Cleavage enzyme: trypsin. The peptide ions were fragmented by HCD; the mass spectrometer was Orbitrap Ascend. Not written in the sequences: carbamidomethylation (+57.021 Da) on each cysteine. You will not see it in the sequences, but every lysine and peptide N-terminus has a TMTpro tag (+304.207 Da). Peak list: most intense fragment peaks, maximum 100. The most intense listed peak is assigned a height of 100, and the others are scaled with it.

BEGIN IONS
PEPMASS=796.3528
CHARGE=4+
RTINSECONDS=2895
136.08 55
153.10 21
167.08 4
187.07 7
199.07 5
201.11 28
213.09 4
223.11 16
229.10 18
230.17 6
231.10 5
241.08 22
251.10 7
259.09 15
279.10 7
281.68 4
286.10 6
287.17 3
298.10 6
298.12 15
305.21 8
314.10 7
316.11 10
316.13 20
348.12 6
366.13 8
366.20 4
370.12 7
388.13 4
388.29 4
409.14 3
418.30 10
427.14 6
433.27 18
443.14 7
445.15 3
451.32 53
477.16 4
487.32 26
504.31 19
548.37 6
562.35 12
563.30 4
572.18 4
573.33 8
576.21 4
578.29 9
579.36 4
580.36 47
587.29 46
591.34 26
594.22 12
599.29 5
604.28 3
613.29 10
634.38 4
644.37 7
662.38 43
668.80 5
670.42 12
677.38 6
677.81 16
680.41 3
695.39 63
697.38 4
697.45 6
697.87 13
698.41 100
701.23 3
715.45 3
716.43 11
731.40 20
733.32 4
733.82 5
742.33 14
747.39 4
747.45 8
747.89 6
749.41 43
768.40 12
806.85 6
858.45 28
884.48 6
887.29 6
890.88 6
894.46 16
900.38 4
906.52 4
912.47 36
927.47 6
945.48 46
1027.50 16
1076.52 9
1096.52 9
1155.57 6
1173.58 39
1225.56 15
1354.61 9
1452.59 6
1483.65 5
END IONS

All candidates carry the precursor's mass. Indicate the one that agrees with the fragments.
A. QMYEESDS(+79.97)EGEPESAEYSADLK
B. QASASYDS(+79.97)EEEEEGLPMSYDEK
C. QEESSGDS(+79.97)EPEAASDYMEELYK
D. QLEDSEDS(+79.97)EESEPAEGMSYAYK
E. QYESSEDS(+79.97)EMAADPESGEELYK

Answer B: QASASYDS(+79.97)EEEEEGLPMSYDEK.

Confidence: confident, 99%
Peak annotations: {"immonium Y": 136.08, "int EG": 187.07, "int PM-CO": 201.11, "int SY-CO": 223.11, "int PM": 229.10, "int EE-CO": 231.10, "int EE-H2O": 241.08, "int SY": 251.10, "int EE": 259.09, "int YD": 279.10, "y2-H2O++": 281.68, "int EEG-H2O": 298.10, "int PMS-H2O": 298.12, "whole tag": 305.21, "int EEG": 316.11, "int PMS": 316.13, "int SYD-H2O": 348.12, "int SYD": 366.13, "int EEE-H2O": 370.12, "int EEE": 388.13, "b1": 433.27, "int EEEG": 445.15, "y1": 451.32, "b2": 504.31, "y2-H2O": 562.35, "b3-H2O": 573.33, "y7-H2O++": 578.29, "y2": 580.36, "y7++": 587.29, "b3": 591.34, "int PMSYD": 594.22, "a4": 634.38, "b4-H2O": 644.37, "b4": 662.38, "y3-H2O": 677.38, "y3": 695.39, "b5-H2O": 731.40, "b5": 749.41, "y4": 858.45, "a6": 884.48, "b6-H2O": 894.46, "b6": 912.47, "y5-H2O": 927.47, "y5": 945.48, "b7": 1027.50, "y6": 1076.52, "b8-H3PO4": 1096.52, "y7-H2O": 1155.57, "y7": 1173.58, "b9-H3PO4": 1225.56, "b10-H3PO4": 1354.61, "b10": 1452.59, "b11-H3PO4": 1483.65}